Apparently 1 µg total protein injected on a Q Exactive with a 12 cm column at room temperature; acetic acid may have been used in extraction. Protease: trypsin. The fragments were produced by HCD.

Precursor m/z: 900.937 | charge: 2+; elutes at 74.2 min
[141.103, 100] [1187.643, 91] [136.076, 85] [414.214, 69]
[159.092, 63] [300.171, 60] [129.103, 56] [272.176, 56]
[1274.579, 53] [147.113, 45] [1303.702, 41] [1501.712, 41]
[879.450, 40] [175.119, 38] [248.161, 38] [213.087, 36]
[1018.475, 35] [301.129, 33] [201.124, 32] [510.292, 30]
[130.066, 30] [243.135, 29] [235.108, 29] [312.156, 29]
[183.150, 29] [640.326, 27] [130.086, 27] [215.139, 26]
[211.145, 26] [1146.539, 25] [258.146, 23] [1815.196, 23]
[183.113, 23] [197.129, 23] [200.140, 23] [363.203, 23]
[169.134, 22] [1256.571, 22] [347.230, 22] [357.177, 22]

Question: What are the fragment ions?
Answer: 147.113: y1 +K, 248.161: y2 +T, 347.230: y3 +V, 510.292: y4 +Y, 1274.579: y10, 1501.712: y12 +NL, 300.171: b2 +IW, 414.214: b3 +N, 129.103: y1-H2O, 130.086: y1-NH3, 1256.571: y10-H2O, 272.176: a2, 357.177: int NLE, 136.076: Imm-Y, 159.092: Imm-W

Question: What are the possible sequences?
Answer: IWNLENDMFQYVTK, high